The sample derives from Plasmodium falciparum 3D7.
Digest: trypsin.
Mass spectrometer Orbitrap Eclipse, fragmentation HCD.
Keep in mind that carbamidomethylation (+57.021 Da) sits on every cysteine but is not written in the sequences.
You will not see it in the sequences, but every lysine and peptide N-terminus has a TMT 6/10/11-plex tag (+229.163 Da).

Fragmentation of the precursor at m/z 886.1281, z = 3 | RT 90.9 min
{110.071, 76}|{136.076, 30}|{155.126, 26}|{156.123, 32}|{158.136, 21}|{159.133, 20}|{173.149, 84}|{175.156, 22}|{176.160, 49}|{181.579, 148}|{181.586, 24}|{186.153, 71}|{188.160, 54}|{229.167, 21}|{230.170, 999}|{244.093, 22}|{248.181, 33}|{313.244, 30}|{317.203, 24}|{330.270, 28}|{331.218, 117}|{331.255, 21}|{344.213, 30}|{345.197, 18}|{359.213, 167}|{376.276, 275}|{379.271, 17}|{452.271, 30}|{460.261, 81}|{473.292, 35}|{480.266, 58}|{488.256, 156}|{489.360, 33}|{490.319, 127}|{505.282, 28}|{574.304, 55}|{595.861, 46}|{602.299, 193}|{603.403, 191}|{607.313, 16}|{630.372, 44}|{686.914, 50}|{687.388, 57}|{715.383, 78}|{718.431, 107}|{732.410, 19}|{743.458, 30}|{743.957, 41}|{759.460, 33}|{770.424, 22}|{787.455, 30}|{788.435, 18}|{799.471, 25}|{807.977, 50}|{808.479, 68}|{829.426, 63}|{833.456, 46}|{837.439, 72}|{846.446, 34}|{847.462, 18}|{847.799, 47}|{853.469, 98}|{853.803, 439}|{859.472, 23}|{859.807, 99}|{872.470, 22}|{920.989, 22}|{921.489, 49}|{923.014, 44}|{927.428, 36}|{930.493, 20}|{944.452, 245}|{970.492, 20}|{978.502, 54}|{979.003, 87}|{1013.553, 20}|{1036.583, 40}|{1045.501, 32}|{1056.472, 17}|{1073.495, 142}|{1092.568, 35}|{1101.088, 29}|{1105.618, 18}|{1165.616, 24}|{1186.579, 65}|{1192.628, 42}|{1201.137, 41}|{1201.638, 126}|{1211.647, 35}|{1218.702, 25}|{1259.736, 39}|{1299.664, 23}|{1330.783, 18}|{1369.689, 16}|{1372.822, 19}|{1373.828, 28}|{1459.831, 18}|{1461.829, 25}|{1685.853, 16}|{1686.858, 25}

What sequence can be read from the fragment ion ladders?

A precursor at m/z 886.1281 with charge 3+ means a neutral mass of 2655.362 Da.

y ladder (C-terminus first), start = water + proton (19.018):
y1 376.276: +357.258 = K(+229.16)
y2 490.319: +114.043 = N
y3 603.403: +113.084 = L/I
y4 718.431: +115.028 = D
y5 833.456: +115.025 = D
MH+ - last y ion: 1822.91 = unidentified residues

Take a proton (1.007) as the start and read the b series from the N-terminus:
b1 359.213: +358.206 = E with the terminal +229.16
b2 488.256: +129.043 = E
b3 602.299: +114.043 = N
b4 715.383: +113.084 = L/I
b5 829.426: +114.043 = N
b6 944.452: +115.026 = D
b7 1073.495: +129.043 = E
b8 1186.579: +113.084 = L/I
b9 1299.664: +113.085 = L/I

Joining the ladders at b 1299.664 and y 833.456: 524.26 = unidentified residues

So far the sequence reads EENLNDELL[gap 524.26]DDLNK, with masses in place of the unread parts. I and L are not distinguished.

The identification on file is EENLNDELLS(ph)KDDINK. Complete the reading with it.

524.26 = S(ph)K(tmt) (calculated 524.256)
Peptide mass: 2655.361 Da (calculated).

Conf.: very high
Fragment ions: [(230.17, "whole tag"), (376.28, "y1"), (944.45, "b6"), (602.30, "b3"), (603.40, "y3"), (359.21, "b1"), (488.26, "b2"), (1073.50, "b7"), (490.32, "y2"), (331.22, "a1"), (718.43, "y4"), (853.47, "prec-H3PO4+++"), (979.00, "b13-H3PO4++ 13C"), (460.26, "a2"), (715.38, "b4"), (808.48, "y10-H3PO4++ 13C"), (1186.58, "b8"), (829.43, "b5"), (687.39, "a4"), (574.30, "a3"), (978.50, "b13-H3PO4++"), (686.91, "y8-H3PO4++"), (807.98, "y10-H3PO4++"), (595.86, "y6++"), (833.46, "y5"), (630.37, "y7-H3PO4++"), (743.96, "y9-H3PO4++ 13C"), (1259.74, "y7-H3PO4"), (927.43, "b6-NH3"), (473.29, "y2-NH3"), (1045.50, "a7"), (743.46, "y9-H3PO4++"), (1373.83, "y8-H3PO4 13C"), (1299.66, "b9"), (244.09, "int. EN"), (920.99, "b12-H3PO4++"), (1372.82, "y8-H3PO4"), (1056.47, "b7-NH3")]